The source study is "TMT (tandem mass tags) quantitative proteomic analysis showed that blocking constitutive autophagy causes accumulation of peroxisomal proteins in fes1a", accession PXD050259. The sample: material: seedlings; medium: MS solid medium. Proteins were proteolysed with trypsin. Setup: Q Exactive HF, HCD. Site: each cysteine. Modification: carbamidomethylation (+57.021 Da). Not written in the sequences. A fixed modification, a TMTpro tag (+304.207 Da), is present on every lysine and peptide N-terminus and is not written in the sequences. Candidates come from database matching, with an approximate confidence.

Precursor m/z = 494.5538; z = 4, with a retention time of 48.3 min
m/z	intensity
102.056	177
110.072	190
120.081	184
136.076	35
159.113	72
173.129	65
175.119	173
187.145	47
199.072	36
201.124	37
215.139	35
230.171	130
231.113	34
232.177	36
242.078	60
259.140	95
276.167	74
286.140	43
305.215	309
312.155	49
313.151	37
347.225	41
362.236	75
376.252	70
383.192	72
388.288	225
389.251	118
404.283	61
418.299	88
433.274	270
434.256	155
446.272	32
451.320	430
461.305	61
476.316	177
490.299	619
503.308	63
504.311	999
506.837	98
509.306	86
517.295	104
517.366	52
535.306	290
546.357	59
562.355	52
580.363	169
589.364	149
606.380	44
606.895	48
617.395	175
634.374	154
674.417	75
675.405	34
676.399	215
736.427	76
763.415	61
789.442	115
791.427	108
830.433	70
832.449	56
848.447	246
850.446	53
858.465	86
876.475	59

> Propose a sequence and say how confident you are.
1) ETVESLKEK - 99%

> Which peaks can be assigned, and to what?
451.320 [y1], 580.363 [y2], 506.837 [y3^2], 606.895 [y5^2], 434.256 [b1], 535.306 [b2], 634.374 [b3], 763.415 [b4], 850.446 [b5], 562.355 [y2-18], 517.295 [b2-18], 606.380 [a3], 490.299 [parent-17^4], 102.056 [imm(E)], 305.215 [tag ion]